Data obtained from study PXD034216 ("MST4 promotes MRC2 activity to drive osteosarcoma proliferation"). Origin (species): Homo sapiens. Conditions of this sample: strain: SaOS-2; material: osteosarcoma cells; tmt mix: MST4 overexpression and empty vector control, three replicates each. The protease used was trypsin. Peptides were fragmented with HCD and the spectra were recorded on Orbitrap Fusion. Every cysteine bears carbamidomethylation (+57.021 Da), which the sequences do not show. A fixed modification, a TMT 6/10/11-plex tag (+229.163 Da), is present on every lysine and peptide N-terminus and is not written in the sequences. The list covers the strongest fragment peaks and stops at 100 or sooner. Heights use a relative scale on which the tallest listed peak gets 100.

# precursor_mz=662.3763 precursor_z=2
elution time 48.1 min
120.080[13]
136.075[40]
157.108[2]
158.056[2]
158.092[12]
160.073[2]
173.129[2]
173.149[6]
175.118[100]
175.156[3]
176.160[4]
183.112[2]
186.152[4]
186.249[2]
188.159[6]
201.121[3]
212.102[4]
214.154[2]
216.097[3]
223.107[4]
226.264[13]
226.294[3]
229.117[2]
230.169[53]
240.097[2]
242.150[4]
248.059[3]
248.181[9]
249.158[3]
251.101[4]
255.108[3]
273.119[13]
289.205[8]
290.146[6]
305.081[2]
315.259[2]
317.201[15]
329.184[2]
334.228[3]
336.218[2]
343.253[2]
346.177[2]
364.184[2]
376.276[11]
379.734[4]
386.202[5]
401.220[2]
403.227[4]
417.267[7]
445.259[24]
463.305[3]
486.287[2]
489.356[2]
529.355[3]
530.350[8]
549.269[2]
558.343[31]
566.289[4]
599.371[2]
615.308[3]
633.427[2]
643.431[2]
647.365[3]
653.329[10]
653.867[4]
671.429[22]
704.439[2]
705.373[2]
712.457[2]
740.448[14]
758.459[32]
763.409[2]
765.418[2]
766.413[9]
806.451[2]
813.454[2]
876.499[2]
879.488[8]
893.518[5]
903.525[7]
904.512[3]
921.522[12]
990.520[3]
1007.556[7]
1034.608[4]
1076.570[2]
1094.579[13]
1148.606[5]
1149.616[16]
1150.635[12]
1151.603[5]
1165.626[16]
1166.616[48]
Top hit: SQLLSYIDR, 99%
Molecular formula: C56[13C]4H99N14[15N]O18
Calculated mass: 1322.7397 Da
Precursor error: -1.3 ppm
Cleavages seen: 8 of 8
Protein: DNA replication licensing factor MCM7 (MCM7, P33993)
Protein positions: 388-396
Order not fixed by the main ion series: none
Assignments: 175.118 = y1, 230.169 = intact tag, 136.075 = Imm-Y, 758.459 = b5, 558.343 = b3, 445.259 = b2, 671.429 = b4, 1149.616 = b8, 317.201 = b1, 740.448 = b5-H2O, 273.119 = y2-NH3, 158.092 = y1-NH3, 921.522 = b6, 653.329 = y5, 766.413 = y6, 879.488 = y7, 530.350 = a3, 289.205 = a1, 903.525 = b6-H2O, 417.267 = a2, 1007.556 = y8, 290.146 = y2, 386.202 = y3-NH3, 1034.608 = b7, 223.107 = SY-CO internal, 653.867 = precursor-NH3++, 251.101 = SY internal, 403.227 = y3, 566.289 = y4, 242.150 = QL internal, 990.520 = y8-NH3, 201.121 = LS internal, 549.269 = y4-NH3, 229.117 = ID internal, 346.177 = LSY-H2O internal, 157.108 = y1-H2O, 183.112 = LS-H2O internal, 364.184 = LSY internal, 643.431 = a4, 214.154 = QL-CO internal, 173.129 = LS-CO internal